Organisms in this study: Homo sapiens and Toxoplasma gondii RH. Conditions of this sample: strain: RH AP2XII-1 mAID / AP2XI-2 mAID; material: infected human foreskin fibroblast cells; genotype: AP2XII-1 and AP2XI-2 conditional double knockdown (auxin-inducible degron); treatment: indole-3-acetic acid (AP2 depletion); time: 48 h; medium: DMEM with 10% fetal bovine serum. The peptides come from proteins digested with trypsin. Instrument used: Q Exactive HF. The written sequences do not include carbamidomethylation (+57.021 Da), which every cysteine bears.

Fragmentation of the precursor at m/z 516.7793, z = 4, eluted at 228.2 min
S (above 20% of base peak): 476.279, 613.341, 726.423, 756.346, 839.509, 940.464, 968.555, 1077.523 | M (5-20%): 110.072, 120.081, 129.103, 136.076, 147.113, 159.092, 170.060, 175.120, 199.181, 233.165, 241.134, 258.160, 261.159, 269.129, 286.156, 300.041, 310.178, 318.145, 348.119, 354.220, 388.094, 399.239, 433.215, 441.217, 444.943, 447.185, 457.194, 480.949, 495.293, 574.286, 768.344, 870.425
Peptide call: WVILPIQHHAIWEMYK 0.99
Elemental formula: C101H146N24O21S; Theoretical neutral mass: 2063.0815 Da; Error: +3.2 ppm; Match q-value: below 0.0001; Protein: Ribonucleoside-diphosphate reductase small subunit (BN1205_036750, B6KVW8); Residues: 83-98; Residues whose order the peaks leave open: W1-V2, L4-H8, A10-I11, W12-E13
Interpreted peaks: [(940.464, "y7+"), (756.346, "y5+"), (1077.523, "y8+"), (310.178, "y2+"), (286.156, "b2+"), (159.092, "imm. W"), (441.217, "y3+"), (129.103, "y1-H2O+"), (258.160, "a2+"), (399.239, "b3+"), (136.076, "imm. Y"), (147.113, "y1+"), (110.072, "imm. H")]